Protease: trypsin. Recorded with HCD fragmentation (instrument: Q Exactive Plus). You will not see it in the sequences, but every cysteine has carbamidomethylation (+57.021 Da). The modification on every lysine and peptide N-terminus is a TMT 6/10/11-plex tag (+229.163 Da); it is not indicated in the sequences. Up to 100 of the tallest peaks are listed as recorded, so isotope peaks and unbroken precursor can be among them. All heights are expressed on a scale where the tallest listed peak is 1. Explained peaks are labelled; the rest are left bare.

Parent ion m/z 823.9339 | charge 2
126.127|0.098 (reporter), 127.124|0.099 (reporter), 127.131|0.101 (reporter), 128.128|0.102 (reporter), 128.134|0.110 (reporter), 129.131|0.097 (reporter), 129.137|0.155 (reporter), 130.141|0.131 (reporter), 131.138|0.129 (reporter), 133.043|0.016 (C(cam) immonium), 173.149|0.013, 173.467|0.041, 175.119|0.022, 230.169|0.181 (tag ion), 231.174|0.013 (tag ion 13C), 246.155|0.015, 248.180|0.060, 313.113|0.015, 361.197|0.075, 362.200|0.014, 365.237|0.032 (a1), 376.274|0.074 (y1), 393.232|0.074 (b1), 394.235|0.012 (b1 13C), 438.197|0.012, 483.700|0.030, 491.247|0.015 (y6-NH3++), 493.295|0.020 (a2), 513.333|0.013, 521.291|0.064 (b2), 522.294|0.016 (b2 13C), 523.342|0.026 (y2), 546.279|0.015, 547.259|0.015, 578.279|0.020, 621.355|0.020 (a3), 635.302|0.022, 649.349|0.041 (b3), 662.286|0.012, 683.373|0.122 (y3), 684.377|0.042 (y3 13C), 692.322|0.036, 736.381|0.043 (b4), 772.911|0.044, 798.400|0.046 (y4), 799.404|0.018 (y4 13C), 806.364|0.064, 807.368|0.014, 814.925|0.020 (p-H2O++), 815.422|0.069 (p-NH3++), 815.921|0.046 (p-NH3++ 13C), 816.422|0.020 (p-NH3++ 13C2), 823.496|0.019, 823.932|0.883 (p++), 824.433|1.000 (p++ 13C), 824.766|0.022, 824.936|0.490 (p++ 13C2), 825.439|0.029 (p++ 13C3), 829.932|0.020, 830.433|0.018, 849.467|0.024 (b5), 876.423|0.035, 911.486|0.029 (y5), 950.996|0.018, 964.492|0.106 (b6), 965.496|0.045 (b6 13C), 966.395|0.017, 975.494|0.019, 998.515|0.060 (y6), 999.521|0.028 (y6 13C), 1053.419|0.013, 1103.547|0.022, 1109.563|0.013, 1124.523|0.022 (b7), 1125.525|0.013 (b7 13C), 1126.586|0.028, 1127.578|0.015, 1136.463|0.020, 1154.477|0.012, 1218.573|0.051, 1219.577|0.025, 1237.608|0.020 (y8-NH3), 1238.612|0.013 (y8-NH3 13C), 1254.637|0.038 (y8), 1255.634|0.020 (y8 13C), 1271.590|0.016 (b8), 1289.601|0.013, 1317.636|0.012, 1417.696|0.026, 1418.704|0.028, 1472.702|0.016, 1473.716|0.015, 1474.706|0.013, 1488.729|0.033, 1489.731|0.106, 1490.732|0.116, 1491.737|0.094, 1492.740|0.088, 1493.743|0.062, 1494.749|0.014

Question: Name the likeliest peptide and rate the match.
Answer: YQQSLDCFK (prob. 99%)